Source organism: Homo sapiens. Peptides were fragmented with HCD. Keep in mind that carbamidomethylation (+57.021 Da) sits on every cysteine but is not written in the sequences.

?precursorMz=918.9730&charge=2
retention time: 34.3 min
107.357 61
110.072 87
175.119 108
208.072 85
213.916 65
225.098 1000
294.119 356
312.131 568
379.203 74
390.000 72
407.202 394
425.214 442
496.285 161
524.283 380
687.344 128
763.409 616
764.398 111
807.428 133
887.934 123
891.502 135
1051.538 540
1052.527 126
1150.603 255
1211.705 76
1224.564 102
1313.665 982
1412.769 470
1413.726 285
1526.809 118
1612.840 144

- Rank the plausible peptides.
  SHSLVYVCKPTFVGSR
P(correct): 0.99

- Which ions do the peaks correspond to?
  * 110.07 = immonium H
* 175.12 = y1
* 225.10 = b2
* 294.12 = b3-18
* 312.13 = b3
* 407.20 = b4-18
* 425.21 = b4
* 496.29 = a5
* 524.28 = b5
* 687.34 = b6
* 763.41 = y7
* 891.50 = y8
* 1051.54 = y9
* 1150.60 = y10
* 1313.67 = y11
* 1612.84 = y14

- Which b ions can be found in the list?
  b2, b3, b4, b5 and b6.

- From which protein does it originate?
  Dickkopf-related protein 3 (DKK3, Q9UBP4), residues 277 to 292.

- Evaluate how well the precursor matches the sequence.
  Against the calculated m/z of 918.9749, the error is -2.1 ppm.

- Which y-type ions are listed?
  y1, y7, y8, y9, y10, y11 and y14.